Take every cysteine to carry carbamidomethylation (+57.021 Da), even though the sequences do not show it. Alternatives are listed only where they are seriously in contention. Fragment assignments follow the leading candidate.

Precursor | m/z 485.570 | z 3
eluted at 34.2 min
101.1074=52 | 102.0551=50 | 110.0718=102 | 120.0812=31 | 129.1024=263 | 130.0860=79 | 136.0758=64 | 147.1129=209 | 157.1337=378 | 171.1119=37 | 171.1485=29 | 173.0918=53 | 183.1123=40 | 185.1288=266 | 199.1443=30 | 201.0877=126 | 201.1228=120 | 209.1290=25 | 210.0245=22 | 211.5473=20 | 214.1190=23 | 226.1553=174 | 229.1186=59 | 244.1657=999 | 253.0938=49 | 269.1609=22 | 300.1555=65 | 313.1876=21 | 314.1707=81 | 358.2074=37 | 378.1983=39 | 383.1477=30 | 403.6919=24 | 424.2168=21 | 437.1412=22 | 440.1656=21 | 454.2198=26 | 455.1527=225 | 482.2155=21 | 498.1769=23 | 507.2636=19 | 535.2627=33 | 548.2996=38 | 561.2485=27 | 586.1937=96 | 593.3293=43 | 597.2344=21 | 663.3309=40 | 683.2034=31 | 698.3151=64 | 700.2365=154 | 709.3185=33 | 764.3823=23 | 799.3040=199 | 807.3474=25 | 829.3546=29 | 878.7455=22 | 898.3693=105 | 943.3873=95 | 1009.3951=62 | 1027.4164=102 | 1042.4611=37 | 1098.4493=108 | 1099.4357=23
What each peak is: 147.1129 -> y1 | 244.1657 -> y2 | 561.2485 -> y5 | 698.3151 -> y6 | 829.3546 -> y7 | 943.3873 -> y8 | 1042.4611 -> y9 | 185.1288 -> b2 | 314.1707 -> b3 | 129.1024 -> y1-H2O | 130.0860 -> y1-NH3 | 226.1553 -> y2-H2O | 157.1337 -> a2 | 171.1485 -> internal VV-CO | 173.0918 -> internal AE-CO | 199.1443 -> internal VV | 201.0877 -> internal AE | 201.1228 -> internal EV-CO | 214.1190 -> internal VN | 229.1186 -> internal EV | 253.0938 -> internal HD | 300.1555 -> internal AEV | 313.1876 -> internal VVN | 383.1477 -> internal NMH | 455.1527 -> internal HDSD | 482.2155 -> internal VNMH | 498.1769 -> internal NMHD | 101.1074 -> imm. K | 102.0551 -> imm. E | 110.0718 -> imm. H
Suggested sequence: LAEVVNMHDSDPK
P(correct): 99%
Modifications: none; Elemental formula: C61H99N17O22S; Intensity explained: 70%; Bond coverage: 9 of 12; Precursor neutral mass: 1453.688 Da; Residues whose order the peaks leave open: L1-A2, D9-D11

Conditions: For digestion, trypsin was used. Instrument and fragmentation method: Q Exactive, HCD.